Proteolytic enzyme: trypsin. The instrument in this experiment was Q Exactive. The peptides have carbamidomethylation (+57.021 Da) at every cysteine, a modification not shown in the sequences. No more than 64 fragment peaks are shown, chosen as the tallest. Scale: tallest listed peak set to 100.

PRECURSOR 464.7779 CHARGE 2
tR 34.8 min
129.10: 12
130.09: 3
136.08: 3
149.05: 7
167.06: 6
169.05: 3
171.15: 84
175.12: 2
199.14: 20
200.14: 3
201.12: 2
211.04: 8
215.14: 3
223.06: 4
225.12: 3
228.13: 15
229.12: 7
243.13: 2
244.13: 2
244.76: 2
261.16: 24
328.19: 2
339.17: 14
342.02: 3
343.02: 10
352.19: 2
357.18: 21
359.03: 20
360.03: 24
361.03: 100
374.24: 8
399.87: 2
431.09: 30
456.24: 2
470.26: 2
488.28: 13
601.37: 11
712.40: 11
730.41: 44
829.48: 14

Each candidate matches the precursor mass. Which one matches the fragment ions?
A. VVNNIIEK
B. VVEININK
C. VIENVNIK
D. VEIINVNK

B.

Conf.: 99%
Annotation:
  129.10 y1-H2O+
  130.09 y1-NH3+
  171.15 a2+
  199.14 b2+
  200.14 IN-CO internal
  201.12 VE-CO internal
  215.14 EI-CO internal
  225.12 EI-H2O internal
  228.13 IN internal
  229.12 VE internal
  243.13 EI internal
  244.13 y2-NH3+
  261.16 y2+
  328.19 b3+
  339.17 EIN-H2O internal
  357.18 EIN internal
  374.24 y3+
  470.26 EINI internal
  488.28 y4+
  601.37 y5+
  712.40 y6-H2O+
  730.41 y6+
  829.48 y7+